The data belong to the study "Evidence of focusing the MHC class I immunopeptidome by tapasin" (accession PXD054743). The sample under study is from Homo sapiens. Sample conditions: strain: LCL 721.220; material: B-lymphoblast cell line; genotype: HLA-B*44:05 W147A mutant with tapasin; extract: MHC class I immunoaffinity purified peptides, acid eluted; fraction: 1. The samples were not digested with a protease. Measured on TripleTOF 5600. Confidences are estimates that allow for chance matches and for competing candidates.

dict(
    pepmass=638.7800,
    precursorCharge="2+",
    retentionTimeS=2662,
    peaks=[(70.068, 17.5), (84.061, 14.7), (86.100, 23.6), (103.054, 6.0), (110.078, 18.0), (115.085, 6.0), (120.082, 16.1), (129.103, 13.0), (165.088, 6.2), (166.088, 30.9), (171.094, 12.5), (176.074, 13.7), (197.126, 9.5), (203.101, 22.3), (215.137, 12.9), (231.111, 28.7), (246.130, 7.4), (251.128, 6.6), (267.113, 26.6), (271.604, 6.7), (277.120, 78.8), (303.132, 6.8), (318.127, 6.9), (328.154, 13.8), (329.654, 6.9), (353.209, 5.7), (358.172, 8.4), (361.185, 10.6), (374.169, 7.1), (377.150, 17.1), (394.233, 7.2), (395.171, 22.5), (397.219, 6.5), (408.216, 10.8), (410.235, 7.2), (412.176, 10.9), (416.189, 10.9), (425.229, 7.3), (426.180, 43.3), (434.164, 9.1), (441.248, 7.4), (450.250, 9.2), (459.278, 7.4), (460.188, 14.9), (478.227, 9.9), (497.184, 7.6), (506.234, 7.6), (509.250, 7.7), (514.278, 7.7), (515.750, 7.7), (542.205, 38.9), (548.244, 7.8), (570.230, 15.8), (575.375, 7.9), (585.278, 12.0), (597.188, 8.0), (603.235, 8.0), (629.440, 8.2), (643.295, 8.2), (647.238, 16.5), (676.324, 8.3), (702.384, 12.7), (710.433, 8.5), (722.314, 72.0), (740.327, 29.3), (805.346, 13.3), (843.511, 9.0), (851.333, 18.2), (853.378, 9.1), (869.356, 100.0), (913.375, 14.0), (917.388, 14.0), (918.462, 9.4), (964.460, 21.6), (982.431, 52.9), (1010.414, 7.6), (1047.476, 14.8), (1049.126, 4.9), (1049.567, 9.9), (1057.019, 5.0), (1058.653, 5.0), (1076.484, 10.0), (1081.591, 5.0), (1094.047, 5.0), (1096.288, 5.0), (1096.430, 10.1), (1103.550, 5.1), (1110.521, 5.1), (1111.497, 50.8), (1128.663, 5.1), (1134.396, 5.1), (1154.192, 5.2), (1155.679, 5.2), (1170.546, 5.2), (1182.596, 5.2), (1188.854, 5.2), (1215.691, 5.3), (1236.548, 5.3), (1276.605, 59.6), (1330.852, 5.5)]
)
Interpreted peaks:
imm P: 70.068
imm L/I: 86.100
imm F: 120.082
y1: 166.088
b2: 267.113
y2-H2O: 277.120
PTE internal: 328.154
b3: 395.171
y3: 408.216
b7-H2O 2+: 426.180
b4: 542.205
b7-H2O: 851.333
b7: 869.356
b8: 982.431
b9: 1111.497
Best match: HEQM[Oxidation]PTEIEF (99%)
Mods: oxidation on M4
Chemical formula: C55H81N13O20S
Calculated mass: 1275.5442 Da
Share of listed intensity explained: 37%
Bond coverage: 6 of 9
Protein match: Zinc finger protein 649 (ZNF649, Q9BS31)
Location: 143-152
Organism: Homo sapiens
Neutral mass: 1275.545 Da